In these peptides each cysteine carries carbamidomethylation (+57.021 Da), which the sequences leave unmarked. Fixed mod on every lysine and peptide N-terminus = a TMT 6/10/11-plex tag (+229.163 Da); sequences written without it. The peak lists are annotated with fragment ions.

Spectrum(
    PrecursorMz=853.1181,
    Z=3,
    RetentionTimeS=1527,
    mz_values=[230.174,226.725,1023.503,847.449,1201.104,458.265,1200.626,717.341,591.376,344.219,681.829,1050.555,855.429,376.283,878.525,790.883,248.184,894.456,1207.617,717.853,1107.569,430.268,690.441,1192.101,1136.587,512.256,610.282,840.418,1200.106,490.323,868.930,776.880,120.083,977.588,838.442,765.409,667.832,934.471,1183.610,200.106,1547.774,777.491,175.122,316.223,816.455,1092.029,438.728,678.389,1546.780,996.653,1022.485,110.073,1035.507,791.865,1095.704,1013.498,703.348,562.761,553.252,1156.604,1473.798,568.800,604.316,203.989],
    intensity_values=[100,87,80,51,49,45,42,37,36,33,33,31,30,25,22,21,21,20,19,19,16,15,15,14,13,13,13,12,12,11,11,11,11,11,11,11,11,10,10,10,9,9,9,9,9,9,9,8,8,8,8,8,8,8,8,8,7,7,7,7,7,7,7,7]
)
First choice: no confident match
Measured neutral mass: 2556.332 Da

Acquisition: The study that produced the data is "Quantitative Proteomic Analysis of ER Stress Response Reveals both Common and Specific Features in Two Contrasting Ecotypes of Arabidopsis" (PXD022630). The specimen is from Arabidopsis thaliana. Whole 9-day-old seedlings treated 12 h with 5 µg/mL tunicamycin or untreated; urea lysis, TCA precipitation, trypsin digestion, TMT labelling, high-pH reverse-phase fractionation, nanoLC-MS/MS on Q Exactive Plus. Proteolysis: trypsin. The fragments were produced by HCD.